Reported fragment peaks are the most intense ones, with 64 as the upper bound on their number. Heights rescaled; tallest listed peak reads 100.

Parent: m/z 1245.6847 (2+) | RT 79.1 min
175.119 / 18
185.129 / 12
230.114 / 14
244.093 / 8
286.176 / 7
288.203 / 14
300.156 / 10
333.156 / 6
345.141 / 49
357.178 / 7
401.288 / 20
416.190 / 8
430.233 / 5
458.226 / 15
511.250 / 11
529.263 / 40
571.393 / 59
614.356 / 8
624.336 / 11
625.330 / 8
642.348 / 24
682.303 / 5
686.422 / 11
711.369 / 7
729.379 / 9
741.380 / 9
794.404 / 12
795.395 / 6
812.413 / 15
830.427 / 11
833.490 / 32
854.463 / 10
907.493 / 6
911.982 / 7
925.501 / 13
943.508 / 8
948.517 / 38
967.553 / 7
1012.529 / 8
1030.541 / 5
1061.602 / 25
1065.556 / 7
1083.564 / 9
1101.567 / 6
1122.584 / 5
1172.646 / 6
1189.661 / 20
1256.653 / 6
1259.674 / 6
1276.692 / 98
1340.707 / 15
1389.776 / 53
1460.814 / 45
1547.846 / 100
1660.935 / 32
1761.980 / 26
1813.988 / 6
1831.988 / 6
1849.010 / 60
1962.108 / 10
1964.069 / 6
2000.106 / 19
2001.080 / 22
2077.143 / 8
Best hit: AITQDISTLSAISQIDFDGIILR (prob. 0.90)
PTMs: none
Monoisotopic mass: 2489.3377 Da
Error: +6.9 ppm
Share of listed intensity explained: 83%
Cleavages seen: 19 of 22
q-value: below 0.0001
Protein: Uroporphyrinogen-III C-methyltransferase (hemX, A0A6L9JIF1)
Organism: Photorhabdus laumondii
Residues whose order the peaks leave open: A1-I2, Q4-D5, G19-I20
Peak annotations:
175.119 / 18 (y1)
185.129 / 12 (b2)
230.114 / 14 (internal TQ)
244.093 / 8 (internal QD)
286.176 / 7 (b3)
288.203 / 14 (y2)
300.156 / 10 (?)
333.156 / 6 (?)
345.141 / 49 (internal TQD)
357.178 / 7 (internal QDI)
401.288 / 20 (y3)
416.190 / 8 (?)
430.233 / 5 (?)
458.226 / 15 (internal ITQD)
511.250 / 11 (b5-H2O)
529.263 / 40 (b5)
571.393 / 59 (y5)
614.356 / 8 (a6)
624.336 / 11 (b6-H2O)
625.330 / 8 (b6-H2O isotope)
642.348 / 24 (b6)
682.303 / 5 (?)
686.422 / 11 (y6)
711.369 / 7 (b7-H2O)
729.379 / 9 (b7)
741.380 / 9 (?)
794.404 / 12 (?)
795.395 / 6 (?)
812.413 / 15 (b8-H2O)
830.427 / 11 (b8)
833.490 / 32 (y7)
854.463 / 10 (?)
907.493 / 6 (?)
911.982 / 7 (?)
925.501 / 13 (b9-H2O)
943.508 / 8 (b9)
948.517 / 38 (y8)
967.553 / 7 (?)
1012.529 / 8 (b10-H2O)
1030.541 / 5 (b10)
1061.602 / 25 (y9)
1065.556 / 7 (?)
1083.564 / 9 (b11-H2O)
1101.567 / 6 (?)
1122.584 / 5 (?)
1172.646 / 6 (?)
1189.661 / 20 (y10)
1256.653 / 6 (?)
1259.674 / 6 (y11-NH3)
1276.692 / 98 (y11)
1340.707 / 15 (?)
1389.776 / 53 (y12)
1460.814 / 45 (y13)
1547.846 / 100 (y14)
1660.935 / 32 (y15)
1761.980 / 26 (y16)
1813.988 / 6 (?)
1831.988 / 6 (y17-NH3)
1849.010 / 60 (y17)
1962.108 / 10 (y18)
1964.069 / 6 (?)
2000.106 / 19 (?)
2001.080 / 22 (?)
2077.143 / 8 (?)

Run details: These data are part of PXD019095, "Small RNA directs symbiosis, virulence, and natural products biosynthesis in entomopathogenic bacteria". Taxonomy: Photorhabdus laumondii. Proteins were digested with trypsin. For these measurements the instrument was Q Exactive.